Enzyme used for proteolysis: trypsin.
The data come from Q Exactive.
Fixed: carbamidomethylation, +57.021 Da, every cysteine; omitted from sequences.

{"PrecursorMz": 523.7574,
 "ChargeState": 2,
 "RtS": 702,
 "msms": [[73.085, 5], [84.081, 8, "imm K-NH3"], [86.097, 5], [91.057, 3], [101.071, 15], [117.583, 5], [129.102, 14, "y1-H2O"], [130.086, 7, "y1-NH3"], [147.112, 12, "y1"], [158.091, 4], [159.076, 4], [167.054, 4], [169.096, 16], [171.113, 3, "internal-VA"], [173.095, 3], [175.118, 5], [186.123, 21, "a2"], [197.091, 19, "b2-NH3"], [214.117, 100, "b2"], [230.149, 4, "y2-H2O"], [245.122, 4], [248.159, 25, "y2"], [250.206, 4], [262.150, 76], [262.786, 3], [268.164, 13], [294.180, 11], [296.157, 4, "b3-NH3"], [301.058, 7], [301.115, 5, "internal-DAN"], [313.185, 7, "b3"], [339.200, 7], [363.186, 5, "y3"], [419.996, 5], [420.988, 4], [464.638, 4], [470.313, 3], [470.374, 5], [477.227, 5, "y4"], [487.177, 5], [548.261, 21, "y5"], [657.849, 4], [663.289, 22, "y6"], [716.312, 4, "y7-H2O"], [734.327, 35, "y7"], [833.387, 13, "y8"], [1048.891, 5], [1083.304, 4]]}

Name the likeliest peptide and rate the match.
VNVADANDTK
Confidence: 99%

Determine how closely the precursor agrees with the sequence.
The calculated m/z is 523.7593, so the error is -3.6 ppm.